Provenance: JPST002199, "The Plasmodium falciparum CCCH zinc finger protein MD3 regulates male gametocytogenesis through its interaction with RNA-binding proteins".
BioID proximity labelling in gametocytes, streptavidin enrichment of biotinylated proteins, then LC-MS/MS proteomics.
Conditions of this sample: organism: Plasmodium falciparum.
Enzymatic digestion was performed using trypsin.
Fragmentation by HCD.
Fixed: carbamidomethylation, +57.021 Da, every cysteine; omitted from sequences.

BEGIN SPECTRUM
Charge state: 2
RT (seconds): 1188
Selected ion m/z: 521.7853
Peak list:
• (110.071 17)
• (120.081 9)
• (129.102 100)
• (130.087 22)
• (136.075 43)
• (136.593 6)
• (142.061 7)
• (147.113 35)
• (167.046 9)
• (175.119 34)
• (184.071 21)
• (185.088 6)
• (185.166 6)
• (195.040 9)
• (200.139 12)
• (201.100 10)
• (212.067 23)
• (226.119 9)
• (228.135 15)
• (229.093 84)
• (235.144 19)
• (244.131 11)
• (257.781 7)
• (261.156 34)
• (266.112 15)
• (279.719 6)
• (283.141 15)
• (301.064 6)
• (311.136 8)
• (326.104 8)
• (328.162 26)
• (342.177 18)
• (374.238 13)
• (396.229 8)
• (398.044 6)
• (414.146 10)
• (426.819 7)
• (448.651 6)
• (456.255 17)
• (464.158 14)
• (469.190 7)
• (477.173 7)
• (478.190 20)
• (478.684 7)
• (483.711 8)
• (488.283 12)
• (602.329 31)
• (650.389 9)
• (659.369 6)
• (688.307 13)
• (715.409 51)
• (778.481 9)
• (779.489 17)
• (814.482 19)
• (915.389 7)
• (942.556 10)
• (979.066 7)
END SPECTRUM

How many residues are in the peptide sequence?
It has 9 residues.

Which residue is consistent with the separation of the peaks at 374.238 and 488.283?
Gap: 114.045 | Match: asparagine (N) | Residue mass: 114.043

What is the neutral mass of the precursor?
1041.556 Da, which is the difference m/z − 1.00728 multiplied by 2.

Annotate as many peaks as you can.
[(147.11, "y1"), (261.16, "y2"), (374.24, "y3"), (488.28, "y4"), (602.33, "y5"), (715.41, "y6"), (814.48, "y7"), (229.09, "b2"), (328.16, "b3"), (129.10, "y1-H2O"), (130.09, "y1-NH3"), (244.13, "y2-NH3"), (456.26, "y8-NH3^2"), (212.07, "b2-NH3"), (311.14, "b3-NH3"), (201.10, "a2"), (200.14, "IN-CO internal"), (228.14, "IN internal"), (342.18, "INN internal")]

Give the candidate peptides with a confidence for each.
  NNVINNINK, probability 99%

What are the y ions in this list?
y1, y2, y3, y4, y5, y6 and y7.

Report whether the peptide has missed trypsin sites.
None were missed.